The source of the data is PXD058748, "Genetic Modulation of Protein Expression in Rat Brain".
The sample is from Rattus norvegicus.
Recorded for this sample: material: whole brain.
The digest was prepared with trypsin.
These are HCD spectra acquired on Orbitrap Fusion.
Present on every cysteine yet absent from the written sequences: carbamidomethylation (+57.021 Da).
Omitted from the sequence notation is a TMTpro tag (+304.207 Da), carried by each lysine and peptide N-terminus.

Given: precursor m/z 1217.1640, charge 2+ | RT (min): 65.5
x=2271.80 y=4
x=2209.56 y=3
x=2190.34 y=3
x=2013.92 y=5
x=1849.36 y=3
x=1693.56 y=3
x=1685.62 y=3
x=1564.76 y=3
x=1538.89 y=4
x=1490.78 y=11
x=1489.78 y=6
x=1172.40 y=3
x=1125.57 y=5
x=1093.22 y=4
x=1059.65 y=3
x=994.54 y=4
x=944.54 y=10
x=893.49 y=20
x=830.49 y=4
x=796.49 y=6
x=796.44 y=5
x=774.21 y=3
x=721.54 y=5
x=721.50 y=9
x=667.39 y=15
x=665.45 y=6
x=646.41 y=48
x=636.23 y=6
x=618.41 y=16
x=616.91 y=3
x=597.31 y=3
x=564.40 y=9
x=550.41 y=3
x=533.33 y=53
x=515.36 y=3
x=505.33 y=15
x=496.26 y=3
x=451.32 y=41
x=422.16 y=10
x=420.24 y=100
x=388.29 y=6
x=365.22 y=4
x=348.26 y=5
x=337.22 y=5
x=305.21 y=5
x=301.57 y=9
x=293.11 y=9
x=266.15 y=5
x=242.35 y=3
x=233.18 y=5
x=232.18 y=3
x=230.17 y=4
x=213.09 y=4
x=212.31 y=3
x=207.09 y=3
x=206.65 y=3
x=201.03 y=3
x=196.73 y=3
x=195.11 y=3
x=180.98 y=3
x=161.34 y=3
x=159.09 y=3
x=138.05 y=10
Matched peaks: 451.32 y1+ | 667.39 y3+ | 796.44 y4+ | 893.49 y5+ | 994.54 y6+ | 1125.57 y7+ | 1489.78 y11+ | 420.24 b1+ | 533.33 b2+ | 646.41 b3+ | 830.49 b5+ | 944.54 b6+ | 505.33 a2+ | 618.41 a3+ | 195.11 int PP | 266.15 int PPA | 365.22 int PPAV | 496.26 int PPAVM | 597.31 int PPAVMT | 305.21 whole tag
Peptide: DILPSNPPAVMTPESEK
ID confidence: very strong, 99%
Theoretical neutral mass: 2432.3118 Da; Precursor mass error: +0.7 ppm; Cleavages seen: 11 of 16; Observed mass: 2432.313 Da